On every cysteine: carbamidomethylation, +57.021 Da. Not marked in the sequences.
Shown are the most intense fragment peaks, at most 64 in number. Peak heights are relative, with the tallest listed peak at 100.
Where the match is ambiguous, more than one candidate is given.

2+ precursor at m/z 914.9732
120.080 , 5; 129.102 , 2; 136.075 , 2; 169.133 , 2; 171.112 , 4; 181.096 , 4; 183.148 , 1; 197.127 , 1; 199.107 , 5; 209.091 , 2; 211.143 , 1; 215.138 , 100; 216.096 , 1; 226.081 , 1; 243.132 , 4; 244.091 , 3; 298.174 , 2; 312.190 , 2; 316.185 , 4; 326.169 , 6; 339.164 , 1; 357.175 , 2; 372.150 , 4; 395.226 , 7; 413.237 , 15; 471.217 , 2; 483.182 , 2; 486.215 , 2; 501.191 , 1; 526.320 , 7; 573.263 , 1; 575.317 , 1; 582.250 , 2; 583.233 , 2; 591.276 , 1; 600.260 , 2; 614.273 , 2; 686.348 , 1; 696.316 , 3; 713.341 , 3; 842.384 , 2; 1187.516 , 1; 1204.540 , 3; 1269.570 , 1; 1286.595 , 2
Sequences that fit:
- IENEQVETNFVLPTPV: 99%
Modified residues: none
Intensity explained: 87%
Bond coverage: 11 of 15
Protein match: Phosphatidylethanolamine N-methyltransferase (CHO2, P05374)
Cleavage: one end was not made by the enzyme
Fragment assignments: y2+ at 215.138 | y3+ at 316.185 | y4+ at 413.237 | y5+ at 526.320 | b2+ at 243.132 | b3+ at 357.175 | b4+ at 486.215 | b5+ at 614.273 | b6+ at 713.341 | b7+ at 842.384 | b10+ at 1204.540 | y2-H2O+ at 197.127 | y3-H2O+ at 298.174 | y4-H2O+ at 395.226 | b3-H2O+ at 339.164 | b6-NH3+ at 696.316 | b10-NH3+ at 1187.516 | internal PT-CO at 171.112 | internal PT-H2O at 181.096 | internal LP-CO at 183.148 | internal PT at 199.107 | internal LP at 211.143 | internal TN at 216.096 | internal EN-H2O at 226.081 | internal EN at 244.091 | internal LPT at 312.190 | internal NEQ at 372.150 | internal NEQV at 471.217 | internal ENEQ at 501.191 | F immonium at 120.080

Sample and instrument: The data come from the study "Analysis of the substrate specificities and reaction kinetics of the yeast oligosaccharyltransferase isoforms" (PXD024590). Origin (species): Saccharomyces cerevisiae. The digest was prepared with trypsin. The measurements used Q Exactive as the mass spectrometer and HCD for fragmentation.